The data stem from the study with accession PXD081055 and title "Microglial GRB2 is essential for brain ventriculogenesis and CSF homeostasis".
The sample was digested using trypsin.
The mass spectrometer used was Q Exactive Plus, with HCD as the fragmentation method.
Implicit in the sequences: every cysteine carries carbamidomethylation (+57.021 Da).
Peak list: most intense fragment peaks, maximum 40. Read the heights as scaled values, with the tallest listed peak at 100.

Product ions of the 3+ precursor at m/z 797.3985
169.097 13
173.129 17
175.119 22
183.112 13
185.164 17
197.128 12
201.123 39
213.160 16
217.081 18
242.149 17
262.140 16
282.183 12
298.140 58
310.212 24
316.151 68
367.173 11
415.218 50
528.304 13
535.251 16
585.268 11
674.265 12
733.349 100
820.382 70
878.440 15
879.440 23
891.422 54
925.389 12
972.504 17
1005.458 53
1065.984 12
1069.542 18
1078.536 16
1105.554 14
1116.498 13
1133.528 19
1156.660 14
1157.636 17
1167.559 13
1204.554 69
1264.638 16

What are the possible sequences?
1. VSEVIGTVSNTVAQNASPTSWDK 0.99

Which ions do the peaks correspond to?
- b2-H2O+, 169.10
- internal TV-CO, 173.13
- internal TV-H2O, 183.11
- internal VI-CO, 185.16
- internal TV, 201.12
- internal VI, 213.16
- internal SE, 217.08
- y2+, 262.14
- b3-H2O+, 298.14
- b3+, 316.15
- y6++, 367.17
- b4+, 415.22
- b5+, 528.30
- y4+, 535.25
- y6+, 733.35
- y7+, 820.38
- y8+, 891.42
- y9+, 1005.46
- b11-H2O+, 1069.54
- y10-NH3+, 1116.50
- y10+, 1133.53
- y11+, 1204.55

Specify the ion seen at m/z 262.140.
That peak, m/z 262.140, is y2+: the last 2 residues (DK), charge 1+.